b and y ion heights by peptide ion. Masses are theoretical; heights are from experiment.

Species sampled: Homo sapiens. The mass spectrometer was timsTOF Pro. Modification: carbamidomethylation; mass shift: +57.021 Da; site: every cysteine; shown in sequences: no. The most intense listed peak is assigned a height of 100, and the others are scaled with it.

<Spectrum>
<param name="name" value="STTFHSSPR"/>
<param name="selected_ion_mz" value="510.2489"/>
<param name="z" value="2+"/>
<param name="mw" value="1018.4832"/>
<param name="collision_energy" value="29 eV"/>
<Mz>359.204 446.236 574.262 583.295 661.294 730.363 831.411 932.458</Mz>
<h>58 77 41 64 38 100 64 71</h>
<ann>"y3" "y4" "b5" "y5" "b6" "y6" "y7" "y8"</ann>
</Spectrum>

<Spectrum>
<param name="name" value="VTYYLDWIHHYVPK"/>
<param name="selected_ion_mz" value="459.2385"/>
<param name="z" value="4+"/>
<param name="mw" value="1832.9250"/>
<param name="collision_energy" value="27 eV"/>
<Mz>244.166 343.234 447.253 506.297 540.293 597.806 640.334 643.356 654.348 780.415 817.412</Mz>
<h>37 12 79 56 42 52 61 100 57 62 42</h>
<ann>"y2" "y3" "y7++" "y4" "y8++" "y9++" "b5" "y5" "y10++" "y6" "y12++"</ann>
</Spectrum>

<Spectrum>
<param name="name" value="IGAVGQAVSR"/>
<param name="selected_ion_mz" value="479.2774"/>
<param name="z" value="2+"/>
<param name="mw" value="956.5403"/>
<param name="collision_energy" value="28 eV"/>
<Mz>242.150 398.240 432.257 560.315 597.336 617.337 716.405 783.436 787.442 844.464</Mz>
<h>40 49 34 48 31 83 72 20 40 100</h>
<ann>"b3" "b5" "y4" "y5" "b7" "y6" "y7" "b9" "y8" "y9"</ann>
</Spectrum>

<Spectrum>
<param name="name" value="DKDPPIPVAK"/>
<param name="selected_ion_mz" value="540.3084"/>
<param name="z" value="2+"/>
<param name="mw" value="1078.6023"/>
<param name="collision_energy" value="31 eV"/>
<Mz>218.150 317.218 359.156 414.271 456.209 527.355 553.262 624.408 666.346 721.461 763.398 836.488 862.467</Mz>
<h>15 18 66 34 11 12 14 50 15 100 18 14 16</h>
<ann>"y2" "y3" "b3" "y4" "b4" "y5" "b5" "y6" "b6" "y7" "b7" "y8" "b8"</ann>
</Spectrum>

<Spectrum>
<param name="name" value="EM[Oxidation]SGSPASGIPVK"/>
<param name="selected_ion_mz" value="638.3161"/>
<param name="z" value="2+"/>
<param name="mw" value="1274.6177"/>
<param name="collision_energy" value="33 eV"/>
<Mz>277.085 343.234 508.171 513.340 600.372 671.409 763.293 768.461 855.493 912.515 999.547 1030.451</Mz>
<h>100 74 6 60 72 33 21 54 12 31 46 30</h>
<ann>"b2" "y3" "b5" "y5" "y6" "y7" "b8" "y8" "y9" "y10" "y11" "b11"</ann>
</Spectrum>

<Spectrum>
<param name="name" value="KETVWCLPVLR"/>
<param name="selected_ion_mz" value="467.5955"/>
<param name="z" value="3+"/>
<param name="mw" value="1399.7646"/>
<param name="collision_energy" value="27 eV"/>
<Mz>258.145 322.674 387.271 458.261 484.324 597.408 644.340 757.439 804.371 917.455</Mz>
<h>61 52 63 25 100 39 54 59 55 39</h>
<ann>"b2" "b5++" "y3" "b4" "y4" "y5" "b5" "y6" "b6" "b7"</ann>
</Spectrum>